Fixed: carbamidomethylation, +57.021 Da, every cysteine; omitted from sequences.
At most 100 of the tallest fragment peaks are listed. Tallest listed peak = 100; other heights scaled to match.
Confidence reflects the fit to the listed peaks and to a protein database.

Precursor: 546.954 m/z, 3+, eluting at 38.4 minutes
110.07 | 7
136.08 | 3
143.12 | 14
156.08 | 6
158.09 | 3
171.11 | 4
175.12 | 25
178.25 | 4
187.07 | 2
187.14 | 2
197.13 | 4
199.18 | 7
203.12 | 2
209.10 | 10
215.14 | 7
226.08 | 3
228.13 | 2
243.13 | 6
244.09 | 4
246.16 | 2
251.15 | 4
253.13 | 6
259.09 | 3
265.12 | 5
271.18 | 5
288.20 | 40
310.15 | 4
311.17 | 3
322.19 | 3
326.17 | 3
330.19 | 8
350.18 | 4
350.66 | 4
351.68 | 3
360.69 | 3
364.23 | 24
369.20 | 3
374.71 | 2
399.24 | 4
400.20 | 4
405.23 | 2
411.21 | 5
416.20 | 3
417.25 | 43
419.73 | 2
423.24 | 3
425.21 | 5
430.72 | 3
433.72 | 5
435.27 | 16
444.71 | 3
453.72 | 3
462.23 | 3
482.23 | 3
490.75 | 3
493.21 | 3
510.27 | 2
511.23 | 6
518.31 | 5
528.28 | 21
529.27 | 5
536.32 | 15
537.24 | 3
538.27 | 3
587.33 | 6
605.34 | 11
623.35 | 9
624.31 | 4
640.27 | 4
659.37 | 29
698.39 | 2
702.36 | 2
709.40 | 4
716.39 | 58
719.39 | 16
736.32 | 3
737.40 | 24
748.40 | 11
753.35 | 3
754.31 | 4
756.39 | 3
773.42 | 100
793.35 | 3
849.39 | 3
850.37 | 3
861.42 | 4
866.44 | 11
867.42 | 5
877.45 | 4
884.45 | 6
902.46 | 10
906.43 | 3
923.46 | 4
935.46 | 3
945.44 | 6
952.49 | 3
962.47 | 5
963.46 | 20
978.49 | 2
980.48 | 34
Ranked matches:
#1 IIHATSNEGGLEELR | 99%
Modified residues: none; Chemical formula: C69H115N21O25; Monoisotopic mass: 1637.8373 Da; Intensity explained: 80%; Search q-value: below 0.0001; Measured neutral mass: 1637.840 Da
Fragment annotation: 110.07 imm. H, 143.12 internal GL-CO, 158.09 y1-NH3, 171.11 internal GL, 175.12 y1, 187.07 internal EG, 199.18 a2, 209.10 internal HA, 215.14 internal LE-CO, 226.08 internal NE-H2O, 228.13 internal GGL, 243.13 internal LE, 244.09 internal NE, 251.15 internal IH, 259.09 internal EE, 271.18 y2-NH3, 288.20 y2, 310.15 internal HAT, 322.19 internal IHA, 330.19 y5++, 360.69 b7-NH3++, 364.23 b3, 369.20 b7++, 399.24 y3-H2O, 417.25 y3, 423.24 internal IHAT, 425.21 b8-NH3++, 433.72 b8++, 435.27 b4, 453.72 b9-NH3++, 462.23 b9++, 482.23 b10-NH3++, 490.75 b10++, 518.31 b5-H2O, 528.28 y4-H2O, 536.32 b5, 605.34 b6-H2O, 623.35 b6, 659.37 y5, 698.39 y6-H2O, 709.40 a7, 716.39 y6, 719.39 b7-H2O, 737.40 b7, 756.39 y7-NH3, 773.42 y7, 866.44 b8, 884.45 y8-H2O, 902.46 y8, 906.43 b9-NH3, 923.46 b9, 952.49 a10, 962.47 b10-H2O, 963.46 b10-NH3, 980.48 b10

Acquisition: Sample source (organism): Moorella thermoacetica ATCC 39073. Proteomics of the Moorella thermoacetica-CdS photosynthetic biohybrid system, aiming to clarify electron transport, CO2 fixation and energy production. The enzyme used for digestion was trypsin. How were the spectra acquired? On Orbitrap Fusion Lumos, using HCD.